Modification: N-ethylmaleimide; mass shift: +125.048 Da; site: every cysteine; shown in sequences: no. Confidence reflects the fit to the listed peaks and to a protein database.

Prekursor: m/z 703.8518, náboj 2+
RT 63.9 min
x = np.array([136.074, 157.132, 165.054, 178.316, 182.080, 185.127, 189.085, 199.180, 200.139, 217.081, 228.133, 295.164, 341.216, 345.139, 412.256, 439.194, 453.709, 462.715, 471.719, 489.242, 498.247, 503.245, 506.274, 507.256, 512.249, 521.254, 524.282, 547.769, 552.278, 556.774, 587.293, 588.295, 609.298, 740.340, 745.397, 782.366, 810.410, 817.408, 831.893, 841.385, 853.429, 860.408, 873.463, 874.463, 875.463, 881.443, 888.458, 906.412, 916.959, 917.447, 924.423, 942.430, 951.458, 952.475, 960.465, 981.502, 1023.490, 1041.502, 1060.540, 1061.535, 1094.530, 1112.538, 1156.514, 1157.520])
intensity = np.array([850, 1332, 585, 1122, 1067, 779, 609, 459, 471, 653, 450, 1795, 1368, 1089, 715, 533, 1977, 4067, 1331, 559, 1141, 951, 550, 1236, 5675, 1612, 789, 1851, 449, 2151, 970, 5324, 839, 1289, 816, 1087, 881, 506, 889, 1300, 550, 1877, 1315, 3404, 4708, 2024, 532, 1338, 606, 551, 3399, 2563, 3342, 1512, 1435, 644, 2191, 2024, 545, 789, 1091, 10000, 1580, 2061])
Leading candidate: TAHELGMTTVAIY (confidence 99%)
Chemical formula: C62H99N15O20S; Theoretical neutral mass: 1405.6912 Da; Mass error: -1.5 ppm; Intensity explained: 48%; Cleavages seen: 9 of 12; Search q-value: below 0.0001; Termini: one end was not made by the enzyme
Peaks accounted for: y1 = 182.080; y2 = 295.164; b4 = 439.194; b5 = 552.278; b6 = 609.298; b7 = 740.340; b8 = 841.385; b9 = 942.430; b9^2 = 471.719; b10 = 1041.502; b10^2 = 521.254; b11 = 1112.538; b11^2 = 556.774; b9-H2O = 924.423; b9-H2O^2 = 462.715; b10-H2O = 1023.490; b10-H2O^2 = 512.249; b11-H2O = 1094.530; b11-H2O^2 = 547.769; a5 = 524.282; internal-AI-CO = 157.132; internal-AI = 185.127; imm(Y) = 136.074

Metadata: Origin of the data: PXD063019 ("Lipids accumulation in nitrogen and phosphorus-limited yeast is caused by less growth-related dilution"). Species listed for the study: Yarrowia lipolytica and Rhodotorula toruloides. Proteolysis was carried out with trypsin. Spectra were acquired by HCD fragmentation.